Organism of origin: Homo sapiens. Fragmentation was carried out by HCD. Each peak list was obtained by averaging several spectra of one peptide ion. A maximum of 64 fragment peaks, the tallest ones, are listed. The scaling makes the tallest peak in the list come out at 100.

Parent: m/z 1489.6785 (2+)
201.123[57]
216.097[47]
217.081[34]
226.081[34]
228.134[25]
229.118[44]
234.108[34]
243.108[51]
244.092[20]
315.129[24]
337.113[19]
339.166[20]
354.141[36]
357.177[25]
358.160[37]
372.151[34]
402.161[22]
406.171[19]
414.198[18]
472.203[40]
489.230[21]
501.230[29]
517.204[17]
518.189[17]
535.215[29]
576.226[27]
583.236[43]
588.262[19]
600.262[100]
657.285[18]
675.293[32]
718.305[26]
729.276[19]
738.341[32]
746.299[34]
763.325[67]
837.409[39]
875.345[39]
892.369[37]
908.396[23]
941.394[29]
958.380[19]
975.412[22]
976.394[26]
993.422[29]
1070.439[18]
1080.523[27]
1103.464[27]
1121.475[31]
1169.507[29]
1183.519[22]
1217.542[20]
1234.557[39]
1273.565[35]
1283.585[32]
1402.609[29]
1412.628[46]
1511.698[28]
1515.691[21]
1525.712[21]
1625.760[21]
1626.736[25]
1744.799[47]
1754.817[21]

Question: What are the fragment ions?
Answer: [(234.108, "y(2)"), (908.396, "y(9)"), (1273.565, "y(12)"), (1402.609, "y(13)"), (1515.691, "y(14)"), (1744.799, "y(16)"), (229.118, "b(2)"), (358.160, "b(3)"), (472.203, "b(4)"), (600.262, "b(5)"), (763.325, "b(6)"), (892.369, "b(7)"), (993.422, "b(8)"), (1121.475, "b(9)"), (1234.557, "b(10)"), (216.097, "y(2)-H2O"), (217.081, "y(2)-NH3"), (1626.736, "y(15)-NH3"), (583.236, "b(5)-NH3"), (746.299, "b(6)-NH3"), (875.345, "b(7)-NH3"), (975.412, "b(8)-H2O"), (976.394, "b(8)-NH3"), (1103.464, "b(9)-H2O"), (1217.542, "b(10)-NH3"), (201.123, "a(2)"), (226.081, "internal-EN-H2O"), (228.134, "internal-VQ"), (243.108, "internal-NQ"), (244.092, "internal-EN"), (315.129, "internal-GQE"), (339.166, "internal-IEN-H2O"), (354.141, "internal-ENQ-H2O"), (357.177, "internal-IEN"), (372.151, "internal-ENQ"), (402.161, "internal-SGQE"), (406.171, "internal-NQY"), (414.198, "internal-GQEV"), (535.215, "internal-ENQY")]

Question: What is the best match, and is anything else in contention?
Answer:
#1 DIENQYETQITQIEHEVSSSGQEVQS - 0.99

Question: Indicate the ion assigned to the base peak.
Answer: Assignment for m/z 600.262: b(5), i.e. the first 5 residues (DIENQ), charge 1+.

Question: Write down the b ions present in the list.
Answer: b2, b3, b4, b5, b6, b7, b8, b9 and b10.

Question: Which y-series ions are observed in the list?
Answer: y2, y9, y12, y13, y14 and y16.

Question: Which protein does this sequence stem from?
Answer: Keratin, type I cytoskeletal 9 (KRT9, P35527), residues 340 to 365.